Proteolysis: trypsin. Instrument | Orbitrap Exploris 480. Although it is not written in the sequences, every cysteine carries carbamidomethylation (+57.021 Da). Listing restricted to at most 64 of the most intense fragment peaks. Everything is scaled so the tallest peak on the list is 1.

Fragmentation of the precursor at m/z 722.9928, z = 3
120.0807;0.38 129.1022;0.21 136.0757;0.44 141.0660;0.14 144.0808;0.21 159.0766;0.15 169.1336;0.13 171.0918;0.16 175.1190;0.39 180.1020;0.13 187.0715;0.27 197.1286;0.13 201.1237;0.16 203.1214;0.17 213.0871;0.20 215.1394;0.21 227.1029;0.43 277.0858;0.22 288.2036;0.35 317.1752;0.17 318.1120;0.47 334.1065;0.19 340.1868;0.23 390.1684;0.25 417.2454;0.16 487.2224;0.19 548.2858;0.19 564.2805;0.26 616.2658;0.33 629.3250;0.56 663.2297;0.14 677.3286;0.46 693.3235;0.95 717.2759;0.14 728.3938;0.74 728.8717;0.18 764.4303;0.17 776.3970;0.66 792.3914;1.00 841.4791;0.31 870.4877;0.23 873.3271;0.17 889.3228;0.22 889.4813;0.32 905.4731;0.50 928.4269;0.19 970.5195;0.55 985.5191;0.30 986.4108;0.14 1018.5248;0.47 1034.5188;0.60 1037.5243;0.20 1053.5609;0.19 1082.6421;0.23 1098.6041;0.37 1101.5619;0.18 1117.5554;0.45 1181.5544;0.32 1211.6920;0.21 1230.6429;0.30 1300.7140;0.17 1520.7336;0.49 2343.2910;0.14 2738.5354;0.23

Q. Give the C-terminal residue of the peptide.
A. Arginine, R.

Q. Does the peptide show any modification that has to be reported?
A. Yes. Reportable: oxidation on M10 and oxidation on M15.

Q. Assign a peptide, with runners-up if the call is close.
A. ADMVDDPELM[Oxidation]ELVEM[Oxidation]EIR (prob. 95%)

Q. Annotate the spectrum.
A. {"y6": 792.3914, "y5": 693.3235, "y6-CH4SO": 728.3938, "y8": 1034.5188, "y5-CH4SO": 629.3250, "y8-CH4SO": 970.5195, "y7": 905.4731, "y12": 1520.7336, "b3": 318.1120, "y9-CH4SO": 1117.5554, "y1": 175.1190, "y2": 288.2036, "int. PELM[Oxidation]E": 616.2658, "y9": 1181.5544, "y7-CH4SO": 841.4791, "y10-CH4SO": 1230.6429, "b2": 187.0715, "y4": 564.2805, "int. ELM[Oxidation]": 390.1684, "int. PEL": 340.1868, "int. PELM[Oxidation]": 487.2224, "b8": 873.3271, "y3": 417.2454, "a2": 159.0766, "b9": 986.4108}

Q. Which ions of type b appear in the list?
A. b2, b3, b8 and b9.

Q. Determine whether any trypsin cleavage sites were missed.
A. Zero.